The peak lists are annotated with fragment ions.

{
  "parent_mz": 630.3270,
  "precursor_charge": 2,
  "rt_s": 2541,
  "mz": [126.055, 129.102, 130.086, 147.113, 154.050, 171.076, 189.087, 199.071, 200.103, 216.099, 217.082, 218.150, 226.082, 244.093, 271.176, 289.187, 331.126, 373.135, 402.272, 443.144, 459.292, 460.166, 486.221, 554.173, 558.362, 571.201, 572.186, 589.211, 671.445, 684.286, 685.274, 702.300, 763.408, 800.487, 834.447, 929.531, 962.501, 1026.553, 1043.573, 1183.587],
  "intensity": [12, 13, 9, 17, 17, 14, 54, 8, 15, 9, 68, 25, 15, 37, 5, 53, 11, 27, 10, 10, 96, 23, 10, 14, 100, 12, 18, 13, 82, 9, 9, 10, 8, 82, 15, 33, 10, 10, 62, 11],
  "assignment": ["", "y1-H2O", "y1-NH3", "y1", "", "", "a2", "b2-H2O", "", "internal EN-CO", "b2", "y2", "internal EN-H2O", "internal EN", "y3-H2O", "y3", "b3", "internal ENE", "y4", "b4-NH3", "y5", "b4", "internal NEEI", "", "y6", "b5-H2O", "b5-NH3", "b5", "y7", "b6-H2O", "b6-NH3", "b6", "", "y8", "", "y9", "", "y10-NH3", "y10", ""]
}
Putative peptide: SENEEIVGLAAK - 99%
Error: -0.8 ppm | Explained intensity: 89% | Cleavages seen: 10 of 11 | Source protein: Heat shock 70 kDa protein 14 (HSPA14, Q0VDF9) | Organism: Homo sapiens | Measured neutral mass: 1258.639 Da

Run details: The origin of the sample is Homo sapiens. Fragmentation | HCD.